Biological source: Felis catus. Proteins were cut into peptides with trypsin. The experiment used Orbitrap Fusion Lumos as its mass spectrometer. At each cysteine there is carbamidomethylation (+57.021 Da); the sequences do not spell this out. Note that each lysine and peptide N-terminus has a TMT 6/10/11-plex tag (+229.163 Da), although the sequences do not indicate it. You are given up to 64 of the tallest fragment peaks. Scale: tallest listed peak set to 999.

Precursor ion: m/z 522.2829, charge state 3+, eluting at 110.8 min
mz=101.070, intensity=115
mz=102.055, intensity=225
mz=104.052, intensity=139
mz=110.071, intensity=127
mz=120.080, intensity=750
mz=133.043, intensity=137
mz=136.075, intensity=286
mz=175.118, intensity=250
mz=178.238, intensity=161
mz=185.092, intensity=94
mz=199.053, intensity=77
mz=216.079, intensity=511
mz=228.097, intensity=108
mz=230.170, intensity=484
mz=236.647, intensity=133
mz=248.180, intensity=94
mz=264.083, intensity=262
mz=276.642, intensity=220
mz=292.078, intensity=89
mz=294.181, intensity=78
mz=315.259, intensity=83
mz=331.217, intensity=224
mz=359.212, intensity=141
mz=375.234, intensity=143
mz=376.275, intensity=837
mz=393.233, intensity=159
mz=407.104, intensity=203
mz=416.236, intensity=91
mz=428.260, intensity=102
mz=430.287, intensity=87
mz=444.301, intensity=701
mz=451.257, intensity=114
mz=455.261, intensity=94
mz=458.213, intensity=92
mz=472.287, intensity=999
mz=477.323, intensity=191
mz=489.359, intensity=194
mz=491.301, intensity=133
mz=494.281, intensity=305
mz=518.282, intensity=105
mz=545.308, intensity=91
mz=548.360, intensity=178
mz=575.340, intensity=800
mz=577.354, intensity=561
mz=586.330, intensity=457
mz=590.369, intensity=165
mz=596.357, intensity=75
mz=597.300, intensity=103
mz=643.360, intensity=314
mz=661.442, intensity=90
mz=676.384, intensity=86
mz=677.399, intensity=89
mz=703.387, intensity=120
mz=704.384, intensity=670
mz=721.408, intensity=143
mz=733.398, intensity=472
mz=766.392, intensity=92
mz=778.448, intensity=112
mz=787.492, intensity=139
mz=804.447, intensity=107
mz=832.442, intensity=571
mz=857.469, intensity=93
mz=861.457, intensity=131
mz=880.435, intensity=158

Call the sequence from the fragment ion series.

The precursor, m/z 522.2829 with charge state 3+, has neutral mass 1563.827 Da.

Reading from the C-terminal end, the y series starts at water plus a proton (19.018):
y1 175.118: +156.100 = R
y3 375.234: +200.116 = a gap, perhaps L/I + S, or T + V
y4 472.287: +97.053 = P
y5 586.330: +114.043 = N
y6 733.398: +147.068 = F
y7 861.457: +128.059 = Q
MH+ minus the last y ion: 703.38 = an unassigned stretch

b series (read from the N-terminus; start 1.007, a proton):
b1 331.217: +330.210 = T with the terminal +229.16
b2 444.301: +113.084 = L/I
b3 575.340: +131.039 = M
b4 704.384: +129.044 = E
b5 832.442: +128.058 = Q

So far the sequence reads TLMEQFNP{200.116}R, with masses in place of the unread parts. Read L as L or I.

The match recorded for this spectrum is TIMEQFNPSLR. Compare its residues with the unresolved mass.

SL weighs 200.116, for the gap of 200.116.
Total: 1563.828 Da calculated, 1563.827 Da from the precursor.

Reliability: confident, 99%
Marked peaks:
| m/z | ion |
|---|---|
| 101.070 | immonium Q |
| 102.055 | immonium E |
| 104.052 | immonium M |
| 120.080 | immonium F |
| 175.118 | y(1) |
| 185.092 | PS internal |
| 230.170 | cleaved tag |
| 236.647 | y(4)(2+) |
| 331.217 | b(1) |
| 375.234 | y(3) |
| 444.301 | b(2) |
| 455.261 | y(4)-NH3 |
| 472.287 | y(4) |
| 575.340 | b(3) |
| 586.330 | y(5) |
| 676.384 | a(4) |
| 704.384 | b(4) |
| 733.398 | y(6) |
| 804.447 | a(5) |
| 832.442 | b(5) |
| 861.457 | y(7) |